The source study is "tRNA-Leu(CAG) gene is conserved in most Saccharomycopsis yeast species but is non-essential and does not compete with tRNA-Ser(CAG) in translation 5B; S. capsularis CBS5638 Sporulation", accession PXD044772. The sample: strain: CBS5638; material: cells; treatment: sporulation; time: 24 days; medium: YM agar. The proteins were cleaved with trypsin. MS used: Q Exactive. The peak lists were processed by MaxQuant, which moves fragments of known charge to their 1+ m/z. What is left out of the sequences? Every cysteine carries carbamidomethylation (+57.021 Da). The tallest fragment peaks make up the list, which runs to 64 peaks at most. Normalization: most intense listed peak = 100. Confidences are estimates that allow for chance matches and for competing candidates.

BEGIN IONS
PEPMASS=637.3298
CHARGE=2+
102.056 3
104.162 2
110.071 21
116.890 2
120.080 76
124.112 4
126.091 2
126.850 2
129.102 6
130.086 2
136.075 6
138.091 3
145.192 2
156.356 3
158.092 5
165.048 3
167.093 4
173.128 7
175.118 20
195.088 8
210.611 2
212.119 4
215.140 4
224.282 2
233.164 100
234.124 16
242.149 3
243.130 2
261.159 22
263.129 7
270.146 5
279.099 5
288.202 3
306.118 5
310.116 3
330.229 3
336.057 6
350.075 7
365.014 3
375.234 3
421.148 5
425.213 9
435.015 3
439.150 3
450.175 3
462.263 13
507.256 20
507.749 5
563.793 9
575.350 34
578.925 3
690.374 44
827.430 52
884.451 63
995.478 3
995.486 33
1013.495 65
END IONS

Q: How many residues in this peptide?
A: Its length is 11 residues.

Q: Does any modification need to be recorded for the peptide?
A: Negative.

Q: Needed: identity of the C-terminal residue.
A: Arginine, R.

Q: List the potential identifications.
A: {"FIEGHDLSSLR": "99%"}

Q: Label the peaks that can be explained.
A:
y1 175.118
y2 288.202
y3 375.234
y4 462.263
y5 575.350
y6 690.374
y7 827.430
y8 884.451
y9 1013.495
y9^2+ 507.256
y10^2+ 563.793
b2 261.159
y1-17 158.092
y9-18 995.486
a2 233.164
int GH-28 167.093
int GH 195.088
int IE-28 215.140
int IE 243.130
E immonium 102.056
H immonium 110.071
F immonium 120.080

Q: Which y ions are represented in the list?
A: y1, y2, y3, y4, y5, y6, y7, y8, y9 and y10.

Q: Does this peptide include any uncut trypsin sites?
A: Missed sites: 0.